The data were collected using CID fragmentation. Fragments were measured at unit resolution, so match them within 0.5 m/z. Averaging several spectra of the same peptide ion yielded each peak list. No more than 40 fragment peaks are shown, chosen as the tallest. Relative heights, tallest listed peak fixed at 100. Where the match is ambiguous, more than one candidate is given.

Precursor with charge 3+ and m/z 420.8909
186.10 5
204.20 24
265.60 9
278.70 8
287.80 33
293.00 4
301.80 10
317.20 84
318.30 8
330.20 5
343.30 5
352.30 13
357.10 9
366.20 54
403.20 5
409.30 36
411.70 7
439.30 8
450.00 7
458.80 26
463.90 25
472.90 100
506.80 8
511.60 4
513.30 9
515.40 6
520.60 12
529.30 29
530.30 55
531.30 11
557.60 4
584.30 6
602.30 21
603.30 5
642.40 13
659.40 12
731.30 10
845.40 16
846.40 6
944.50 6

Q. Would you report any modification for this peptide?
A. None to report.

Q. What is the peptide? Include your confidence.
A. IHTSYENVLGK - 0.99

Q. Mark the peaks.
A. b8++ (472.90) | y3 (317.20) | y5 (530.30) | b6++ (366.20) | b9++ (529.30) | b8-H2O++ (463.90) | y2 (204.20) | b5 (602.30) | b7 (845.40) | b3 (352.30) | y6-NH3 (642.40) | y6 (659.40) | y5 iso1 (531.30) | b6 (731.30) | b5++ (301.80) | y5-NH3 (513.30) | y5++ (265.60) | b6-H2O++ (357.10) | b4 (439.30) | y7++ (411.70) | b7 iso1 (846.40) | b5-H2O (584.30) | b8 (944.50) | b5 iso1 (603.30) | y6++ (330.20) | y2-H2O (186.10)

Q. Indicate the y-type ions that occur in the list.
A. y2, y3, y5, y6 and y7.

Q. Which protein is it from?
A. Glutathione reductase (gor, P06715), residues 95 to 105.

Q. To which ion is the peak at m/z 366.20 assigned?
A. Ion b6++ is the peak at m/z 366.20: the first 6 residues (IHTSYE), charge 2+.